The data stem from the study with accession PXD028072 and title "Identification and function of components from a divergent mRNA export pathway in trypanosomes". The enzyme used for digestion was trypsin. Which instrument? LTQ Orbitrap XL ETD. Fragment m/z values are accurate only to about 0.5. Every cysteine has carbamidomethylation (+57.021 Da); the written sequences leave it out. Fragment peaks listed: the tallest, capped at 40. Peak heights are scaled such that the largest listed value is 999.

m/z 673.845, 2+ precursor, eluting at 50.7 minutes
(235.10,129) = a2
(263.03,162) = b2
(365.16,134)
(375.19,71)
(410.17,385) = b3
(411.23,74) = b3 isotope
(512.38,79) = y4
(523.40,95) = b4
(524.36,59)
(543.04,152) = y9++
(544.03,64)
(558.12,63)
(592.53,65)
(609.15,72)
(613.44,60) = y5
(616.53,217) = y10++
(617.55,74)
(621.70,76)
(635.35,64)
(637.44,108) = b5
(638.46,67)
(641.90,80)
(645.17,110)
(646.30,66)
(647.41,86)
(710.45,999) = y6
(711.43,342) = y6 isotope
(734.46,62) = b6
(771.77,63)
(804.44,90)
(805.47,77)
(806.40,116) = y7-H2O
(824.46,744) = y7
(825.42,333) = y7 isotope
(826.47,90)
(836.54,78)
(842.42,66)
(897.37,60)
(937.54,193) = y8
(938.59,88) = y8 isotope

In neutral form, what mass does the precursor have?
With 1.00728 as the proton mass, (m/z − 1.00728) × 2 = 1345.675 Da.

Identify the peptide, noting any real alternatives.
1. DFFINPTSHIR, 0.99

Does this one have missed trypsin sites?
There are none.

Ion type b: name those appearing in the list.
b2, b3, b4, b5 and b6.

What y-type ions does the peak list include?
y4, y5, y6, y7, y8, y9 and y10.

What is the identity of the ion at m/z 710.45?
m/z 710.45, ion y6, the last 6 residues (PTSHIR), charge 1+.